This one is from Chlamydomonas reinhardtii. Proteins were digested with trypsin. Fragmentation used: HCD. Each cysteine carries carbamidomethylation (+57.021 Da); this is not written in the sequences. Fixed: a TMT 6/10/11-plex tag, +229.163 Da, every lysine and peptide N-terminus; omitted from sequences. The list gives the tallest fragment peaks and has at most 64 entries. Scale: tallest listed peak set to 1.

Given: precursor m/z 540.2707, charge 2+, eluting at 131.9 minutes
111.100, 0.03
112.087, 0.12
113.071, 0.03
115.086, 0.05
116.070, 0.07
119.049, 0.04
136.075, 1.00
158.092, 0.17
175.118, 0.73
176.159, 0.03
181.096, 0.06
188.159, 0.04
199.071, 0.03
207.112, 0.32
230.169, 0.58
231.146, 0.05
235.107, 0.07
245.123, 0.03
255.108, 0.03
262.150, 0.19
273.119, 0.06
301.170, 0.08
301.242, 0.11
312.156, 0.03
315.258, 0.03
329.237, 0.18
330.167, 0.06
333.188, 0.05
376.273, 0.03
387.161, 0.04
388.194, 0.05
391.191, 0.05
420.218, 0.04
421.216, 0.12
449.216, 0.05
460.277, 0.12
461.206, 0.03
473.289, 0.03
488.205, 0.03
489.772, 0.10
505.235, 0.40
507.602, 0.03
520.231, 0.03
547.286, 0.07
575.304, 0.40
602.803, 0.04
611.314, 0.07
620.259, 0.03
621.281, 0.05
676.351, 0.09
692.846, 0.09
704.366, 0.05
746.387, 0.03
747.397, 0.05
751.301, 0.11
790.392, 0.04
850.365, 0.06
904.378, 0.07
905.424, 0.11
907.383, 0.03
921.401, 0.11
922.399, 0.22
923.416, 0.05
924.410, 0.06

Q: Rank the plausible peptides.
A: VMDTNDR 99%

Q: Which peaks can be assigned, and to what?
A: 112.087 is imm R-NH3 | 158.092 is y(1)-NH3 | 175.118 is y(1) | 230.169 is whole tag | 273.119 is y(2)-NH3 | 301.242 is a(1) | 329.237 is b(1) | 387.161 is y(3)-NH3 | 460.277 is b(2) | 488.205 is y(4)-NH3 | 505.235 is y(4) | 575.304 is b(3) | 620.259 is y(5) | 676.351 is b(4) | 751.301 is y(6) | 790.392 is b(5) | 905.424 is b(6)

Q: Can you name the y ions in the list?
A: y1, y4, y5 and y6.